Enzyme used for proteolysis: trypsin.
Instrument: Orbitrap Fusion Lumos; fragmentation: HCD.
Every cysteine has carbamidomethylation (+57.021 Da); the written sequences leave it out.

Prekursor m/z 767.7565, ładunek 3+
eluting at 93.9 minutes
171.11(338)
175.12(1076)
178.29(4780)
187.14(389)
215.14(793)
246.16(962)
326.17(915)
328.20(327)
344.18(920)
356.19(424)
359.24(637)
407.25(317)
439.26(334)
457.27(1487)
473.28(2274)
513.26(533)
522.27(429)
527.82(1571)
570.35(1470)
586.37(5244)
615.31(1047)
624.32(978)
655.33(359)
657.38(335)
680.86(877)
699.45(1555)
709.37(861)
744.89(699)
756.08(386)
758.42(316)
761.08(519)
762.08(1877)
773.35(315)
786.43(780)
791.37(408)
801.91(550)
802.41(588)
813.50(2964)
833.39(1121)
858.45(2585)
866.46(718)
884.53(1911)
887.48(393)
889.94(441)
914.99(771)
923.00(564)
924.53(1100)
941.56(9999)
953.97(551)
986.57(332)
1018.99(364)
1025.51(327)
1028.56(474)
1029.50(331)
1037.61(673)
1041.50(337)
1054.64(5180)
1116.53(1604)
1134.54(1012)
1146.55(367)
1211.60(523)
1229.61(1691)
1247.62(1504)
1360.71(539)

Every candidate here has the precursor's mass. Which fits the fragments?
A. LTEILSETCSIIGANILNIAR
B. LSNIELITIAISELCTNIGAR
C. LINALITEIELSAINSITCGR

A, sequence LTEILSETCSIIGANILNIAR. The number of matched b and y ions is 25 for A, 3 for B and 1 for C.

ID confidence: almost certain, 99%
Assigned peaks:
| m/z | ion |
|---|---|
| 941.56 | y9 |
| 586.37 | y5 |
| 1054.64 | y10 |
| 813.50 | y7 |
| 473.28 | y4 |
| 884.53 | y8 |
| 762.08 | p-NH3^3 |
| 1229.61 | b11-H2O |
| 1116.53 | b10-H2O |
| 527.82 | y10^2 |
| 699.45 | y6 |
| 1247.62 | b11 |
| 457.27 | b4 |
| 570.35 | b5 |
| 924.53 | y9-NH3 |
| 175.12 | y1 |
| 1134.54 | b10 |
| 246.16 | y2 |
| 344.18 | b3 |
| 326.17 | b3-H2O |
| 215.14 | b2 |
| 786.43 | b7 |
| 866.46 | y16^2 |
| 1037.61 | y10-NH3 |
| 359.24 | y3 |
| 923.00 | y17^2 |
| 1360.71 | b12 |
| 356.19 | internal IGAN |
| 887.48 | b8 |
| 187.14 | a2 |
| 171.11 | internal IG |
| 657.38 | b6 |
| 439.26 | b4-H2O |
| 1029.50 | b9-H2O |
| 407.25 | y7^2 |
| 758.42 | y14^2 |